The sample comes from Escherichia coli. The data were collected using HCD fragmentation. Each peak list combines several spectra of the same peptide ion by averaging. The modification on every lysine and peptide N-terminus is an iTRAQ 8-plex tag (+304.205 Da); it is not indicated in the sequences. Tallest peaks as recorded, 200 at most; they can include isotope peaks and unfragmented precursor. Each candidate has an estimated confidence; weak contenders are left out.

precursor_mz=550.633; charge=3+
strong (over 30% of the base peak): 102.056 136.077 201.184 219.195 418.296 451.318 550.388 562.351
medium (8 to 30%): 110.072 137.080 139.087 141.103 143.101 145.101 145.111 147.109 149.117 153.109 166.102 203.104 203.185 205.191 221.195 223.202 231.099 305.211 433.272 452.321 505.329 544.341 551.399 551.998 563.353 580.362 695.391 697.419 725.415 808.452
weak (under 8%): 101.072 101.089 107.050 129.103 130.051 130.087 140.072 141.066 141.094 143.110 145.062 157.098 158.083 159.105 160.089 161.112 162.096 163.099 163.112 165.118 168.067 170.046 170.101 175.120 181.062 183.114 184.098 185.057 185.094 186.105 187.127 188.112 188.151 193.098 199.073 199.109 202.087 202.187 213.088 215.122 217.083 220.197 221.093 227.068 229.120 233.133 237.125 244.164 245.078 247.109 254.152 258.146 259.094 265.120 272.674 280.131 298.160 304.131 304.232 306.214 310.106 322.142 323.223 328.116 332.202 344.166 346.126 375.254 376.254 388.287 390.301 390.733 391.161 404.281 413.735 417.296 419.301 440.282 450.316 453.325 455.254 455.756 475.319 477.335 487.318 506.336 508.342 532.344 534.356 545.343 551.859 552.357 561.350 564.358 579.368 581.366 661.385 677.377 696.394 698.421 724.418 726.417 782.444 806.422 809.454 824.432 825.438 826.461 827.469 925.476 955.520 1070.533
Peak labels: 102.056 (E immonium); 136.077 (Y immonium); 137.080 (Y immonium isotope); 304.131 (int. GYT-H2O); 305.211 (tag ion); 306.214 (tag ion isotope); 322.142 (int. GYT); 328.116 (int. TED-H2O); 346.126 (int. TED); 390.301 (a1); 418.296 (b1); 419.301 (b1 isotope); 451.318 (y1); 452.321 (y1 isotope); 453.325 (y1 2nd isotope); 477.335 (a2); 487.318 (b2-H2O); 505.329 (b2); 506.336 (b2 isotope); 534.356 (a3); 544.341 (b3-H2O); 545.343 (b3-H2O isotope); 562.351 (b3); 563.353 (b3 isotope); 564.358 (b3 2nd isotope); 580.362 (y2); 581.366 (y2 isotope); 677.377 (y3-H2O); 695.391 (y3); 696.394 (y3 isotope); 697.419 (a4); 698.421 (a4 isotope); 725.415 (b4); 726.417 (b4 isotope); 806.422 (y4-H2O); 808.452 (b5-H2O); 809.454 (b5-H2O isotope); 824.432 (y4); 825.438 (prec++); 826.461 (b5); 827.469 (b5 isotope); 925.476 (y5); 1070.533 (b7)
Proposed sequence: LSGYTEDEK
Probability: 99%
Explained intensity: 47%; Protein: Lon protease (lon, P0A9M0); Protein positions: 490-498; Species: Escherichia coli